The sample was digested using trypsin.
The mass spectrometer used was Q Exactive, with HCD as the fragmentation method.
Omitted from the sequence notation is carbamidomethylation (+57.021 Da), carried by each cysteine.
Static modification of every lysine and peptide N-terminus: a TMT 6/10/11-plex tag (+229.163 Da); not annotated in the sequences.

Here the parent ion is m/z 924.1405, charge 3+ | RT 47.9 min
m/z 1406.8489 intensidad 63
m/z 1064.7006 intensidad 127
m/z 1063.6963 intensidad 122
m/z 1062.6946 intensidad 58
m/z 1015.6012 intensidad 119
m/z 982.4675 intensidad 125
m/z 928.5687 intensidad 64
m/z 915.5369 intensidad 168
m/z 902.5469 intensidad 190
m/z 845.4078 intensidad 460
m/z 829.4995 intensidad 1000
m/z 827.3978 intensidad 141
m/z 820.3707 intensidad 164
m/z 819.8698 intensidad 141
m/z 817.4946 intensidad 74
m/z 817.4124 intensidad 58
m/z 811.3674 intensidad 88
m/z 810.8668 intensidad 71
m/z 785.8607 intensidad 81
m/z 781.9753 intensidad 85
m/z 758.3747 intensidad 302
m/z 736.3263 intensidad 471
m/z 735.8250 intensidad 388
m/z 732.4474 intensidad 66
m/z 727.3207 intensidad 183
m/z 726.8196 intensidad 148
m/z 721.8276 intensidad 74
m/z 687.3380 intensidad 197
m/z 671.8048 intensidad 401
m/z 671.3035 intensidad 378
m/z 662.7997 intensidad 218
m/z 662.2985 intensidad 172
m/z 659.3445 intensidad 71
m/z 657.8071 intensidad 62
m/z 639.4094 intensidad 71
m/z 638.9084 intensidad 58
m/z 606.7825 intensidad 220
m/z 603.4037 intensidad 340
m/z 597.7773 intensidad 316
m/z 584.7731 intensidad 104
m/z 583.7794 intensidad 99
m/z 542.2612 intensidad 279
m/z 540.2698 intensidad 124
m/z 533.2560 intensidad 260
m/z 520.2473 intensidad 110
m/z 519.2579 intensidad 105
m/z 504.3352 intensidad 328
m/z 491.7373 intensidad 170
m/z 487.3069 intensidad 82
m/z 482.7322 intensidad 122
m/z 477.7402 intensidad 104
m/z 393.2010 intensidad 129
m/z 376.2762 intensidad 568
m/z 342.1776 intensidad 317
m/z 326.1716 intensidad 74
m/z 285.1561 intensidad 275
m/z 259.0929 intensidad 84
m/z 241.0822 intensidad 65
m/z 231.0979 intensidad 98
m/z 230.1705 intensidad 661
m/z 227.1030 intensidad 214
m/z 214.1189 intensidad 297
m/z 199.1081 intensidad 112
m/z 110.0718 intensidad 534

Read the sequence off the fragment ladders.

The 3+ precursor at m/z 924.1405 corresponds to a neutral mass of 2769.400 Da.

y ladder, starting at 19.018 for water plus a proton, read from the C-terminus:
y1 376.2762: +357.2584 = K(+229.16)
y2 504.3352: +128.0590 = Q
y3 603.4037: +99.0685 = V
y4 732.4474: +129.0437 = E
y5 829.4995: +97.0521 = P
y6 928.5687: +99.0692 = V
y7 1015.6012: +87.0325 = S
From the final y ion to the full peptide (MH+): 1754.81 = an unassigned stretch

b ions: N-terminus first, starting mass one proton (1.007):
b1 393.2010: +392.1937 = M(+31.99) with the terminal +229.16
b2 540.2698: +147.0688 = F
b3 687.3380: +147.0682 = F
b4 758.3747: +71.0367 = A
b5 845.4078: +87.0331 = S
b6 982.4675: +137.0597 = H

Joining the ladders at b 982.4675 and y 1015.6012: 773.35 = an unassigned stretch

Together the steps give M[Dioxidation]FFASH{773.35}SVPEVQK, with each open stretch written as its mass.

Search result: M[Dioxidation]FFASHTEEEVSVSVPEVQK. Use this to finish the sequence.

773.35 = TEEEVSV (calculated 773.344)
The peptide's calculated mass is 2769.394 Da.

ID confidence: high
Peaks accounted for:
110.07  immonium H
199.11  int. PE-CO
227.10  int. PE
230.17  whole tag
231.10  int. TE
241.08  int. EE-H2O
259.09  int. EE
326.17  int. VPE
376.28  y1
393.20  b1
482.73  b6-H2O++
487.31  y2-NH3
491.74  b6++
504.34  y2
533.26  b7-H2O++
540.27  b2
542.26  b7++
597.78  b8-H2O++
603.40  y3
606.78  b8++
659.34  a3
662.30  b9-H2O++
662.80  b9-H2O++ isotope
671.30  b9++
671.80  b9++ isotope
687.34  b3
726.82  b10-H2O++
727.32  b10-H2O++ isotope
732.45  y4
735.83  b10++
736.33  b10++ isotope
758.37  b4
817.41  a5
819.87  b12-H2O++
820.37  b12-H2O++ isotope
827.40  b5-H2O
829.50  y5
845.41  b5
928.57  y6
982.47  b6
1015.60  y7